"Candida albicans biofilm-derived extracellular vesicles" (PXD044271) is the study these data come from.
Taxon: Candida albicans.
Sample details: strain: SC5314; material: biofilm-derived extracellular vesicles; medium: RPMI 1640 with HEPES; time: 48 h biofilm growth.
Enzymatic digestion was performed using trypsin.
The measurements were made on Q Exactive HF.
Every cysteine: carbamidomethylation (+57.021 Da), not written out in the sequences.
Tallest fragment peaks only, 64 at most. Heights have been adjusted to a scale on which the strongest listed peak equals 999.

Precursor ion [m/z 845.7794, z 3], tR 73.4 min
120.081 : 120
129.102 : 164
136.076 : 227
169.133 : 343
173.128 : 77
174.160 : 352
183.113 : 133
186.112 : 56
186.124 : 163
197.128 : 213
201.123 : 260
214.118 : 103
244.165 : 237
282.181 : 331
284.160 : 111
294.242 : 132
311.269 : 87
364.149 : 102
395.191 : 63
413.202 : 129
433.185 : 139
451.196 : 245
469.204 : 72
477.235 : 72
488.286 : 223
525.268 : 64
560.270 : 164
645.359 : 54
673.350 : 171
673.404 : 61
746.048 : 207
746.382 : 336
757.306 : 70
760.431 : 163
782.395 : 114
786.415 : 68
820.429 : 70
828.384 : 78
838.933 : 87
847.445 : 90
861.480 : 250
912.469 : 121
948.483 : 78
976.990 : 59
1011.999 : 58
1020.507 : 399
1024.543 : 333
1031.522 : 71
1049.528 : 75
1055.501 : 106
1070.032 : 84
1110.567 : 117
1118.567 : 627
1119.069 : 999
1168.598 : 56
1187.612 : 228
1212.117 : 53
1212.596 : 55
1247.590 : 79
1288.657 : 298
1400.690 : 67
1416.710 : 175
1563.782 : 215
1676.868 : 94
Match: ISVPVSEFLFQTYYTSGKPFPK - 99%
Mods: none; Calculated monoisotopic mass: 2534.3097 Da; Mass error: +2.6 ppm; Share of listed intensity explained: 77%; Cleavages seen: 17 of 21; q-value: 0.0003; Source protein: Secreted aspartic protease 5 (SAP5, P43094); Position in protein: 348-369; Precursor neutral mass: 2534.316 Da; Order taken from the database: I1-S2, G17-K18, P19-F20, P21-K22
Annotation: 120.081 -> imm. F | 129.102 -> y(1)-H2O | 136.076 -> imm. Y | 169.133 -> VP-CO internal | 173.128 -> a(2) | 183.113 -> b(2)-H2O | 186.124 -> GK internal | 197.128 -> VP internal | 201.123 -> b(2) | 244.165 -> y(2) | 282.181 -> b(3)-H2O | 284.160 -> SVP internal | 364.149 -> SEF internal | 413.202 -> PVSE internal | 477.235 -> SEFL internal | 488.286 -> y(4) | 560.270 -> PVSEF internal | 673.350 -> PVSEFL internal | 673.404 -> y(6) | 746.048 -> y(19)(3+) | 746.382 -> y(19)(3+) M+1 | 760.431 -> y(7) | 782.395 -> y(13)(2+) | 838.933 -> y(14)(2+) | 861.480 -> y(8) | 912.469 -> y(15)(2+) | 976.990 -> y(16)(2+) | 1011.999 -> y(17)-NH3(2+) | 1020.507 -> y(17)(2+) | 1024.543 -> y(9) | 1070.032 -> y(18)(2+) | 1118.567 -> y(19)(2+) | 1119.069 -> y(19)(2+) M+1 | 1187.612 -> y(10) | 1288.657 -> y(11) | 1416.710 -> y(12) | 1563.782 -> y(13) | 1676.868 -> y(14)